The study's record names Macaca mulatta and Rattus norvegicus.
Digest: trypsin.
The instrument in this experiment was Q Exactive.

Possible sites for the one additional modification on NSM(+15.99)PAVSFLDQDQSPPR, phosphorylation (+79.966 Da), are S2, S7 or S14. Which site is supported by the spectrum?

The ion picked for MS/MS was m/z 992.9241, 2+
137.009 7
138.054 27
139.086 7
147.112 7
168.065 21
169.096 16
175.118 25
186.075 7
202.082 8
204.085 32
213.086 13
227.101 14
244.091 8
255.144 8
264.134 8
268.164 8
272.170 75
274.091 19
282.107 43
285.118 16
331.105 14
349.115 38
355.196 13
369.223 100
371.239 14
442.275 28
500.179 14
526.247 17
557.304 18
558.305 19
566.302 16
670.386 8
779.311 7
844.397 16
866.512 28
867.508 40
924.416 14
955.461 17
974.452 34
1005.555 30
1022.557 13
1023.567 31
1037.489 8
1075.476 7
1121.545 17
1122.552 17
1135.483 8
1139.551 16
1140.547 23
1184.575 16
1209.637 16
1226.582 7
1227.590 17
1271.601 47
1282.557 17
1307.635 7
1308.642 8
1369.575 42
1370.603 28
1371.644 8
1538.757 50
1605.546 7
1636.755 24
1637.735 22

Ion(s) y6 at 779.311, y9 at 1135.483 and y10 at 1282.557: match for S14, no match for S7. Localization to S14 is in line with b3 at 349.115, y11 at 1369.575 and y14 at 1636.755; localization to S2 is not. The site of modification is S14; the peptide is NSM(+15.99)PAVSFLDQDQS(+79.97)PPR.

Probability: 99%
Labelled peaks: int PA = 169.10, y1 = 175.12, b2 = 202.08, int DQ = 244.09, y2-NH3 = 255.14, int PAV = 268.16, y2 = 272.17, b3-CH4SO = 285.12, b3-H2O = 331.11, b3 = 349.12, int PAVS = 355.20, y3 = 369.22, b5-NH3 = 500.18, y5-H3PO4 = 566.30, y6 = 779.31, y8-H3PO4 = 924.42, y9-H3PO4 = 1037.49, y9 = 1135.48, y10-H3PO4 = 1184.58, y11-H3PO4 = 1271.60, y10 = 1282.56, y11 = 1369.58, y14-H3PO4 = 1538.76, y14 = 1636.76